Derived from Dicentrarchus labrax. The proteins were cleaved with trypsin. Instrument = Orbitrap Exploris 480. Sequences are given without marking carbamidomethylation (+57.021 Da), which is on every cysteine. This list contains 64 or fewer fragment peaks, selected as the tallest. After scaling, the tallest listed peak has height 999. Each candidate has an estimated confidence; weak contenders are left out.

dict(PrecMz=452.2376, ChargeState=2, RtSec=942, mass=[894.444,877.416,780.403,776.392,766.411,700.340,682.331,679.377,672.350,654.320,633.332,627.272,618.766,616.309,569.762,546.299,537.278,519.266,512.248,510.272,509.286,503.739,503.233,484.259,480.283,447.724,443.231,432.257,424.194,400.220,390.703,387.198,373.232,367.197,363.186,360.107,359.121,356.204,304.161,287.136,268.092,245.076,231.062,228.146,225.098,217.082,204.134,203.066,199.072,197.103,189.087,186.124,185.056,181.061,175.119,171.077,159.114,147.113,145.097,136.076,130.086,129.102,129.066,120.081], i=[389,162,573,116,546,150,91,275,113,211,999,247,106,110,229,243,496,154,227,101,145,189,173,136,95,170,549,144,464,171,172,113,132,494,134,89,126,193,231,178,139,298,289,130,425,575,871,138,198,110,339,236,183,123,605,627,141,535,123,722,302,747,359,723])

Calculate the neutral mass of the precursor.
Using (m/z − 1.00728) × 2, the mass is 902.461 Da.

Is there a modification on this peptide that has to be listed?
No, there is none to report.

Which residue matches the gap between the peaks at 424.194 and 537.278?
The two peaks differ by 113.084; this matches leucine or isoleucine (L/I), residue mass 113.084.

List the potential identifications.
HSAQLYGK - 99%

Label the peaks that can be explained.
129.102 is y1-H2O; 130.086 is y1-NH3; 136.076 is imm(Y); 147.113 is y1; 186.124 is y2-H2O; 197.103 is a2; 204.134 is y2; 225.098 is b2; 287.136 is internal SAQ; 367.197 is y3; 400.220 is internal SAQL; 424.194 is b4; 443.231 is precursor-H2O++; 480.283 is y4; 509.286 is a5; 519.266 is b5-H2O; 537.278 is b5; 672.350 is a6; 679.377 is y6; 682.331 is b6-H2O; 700.340 is b6; 766.411 is y7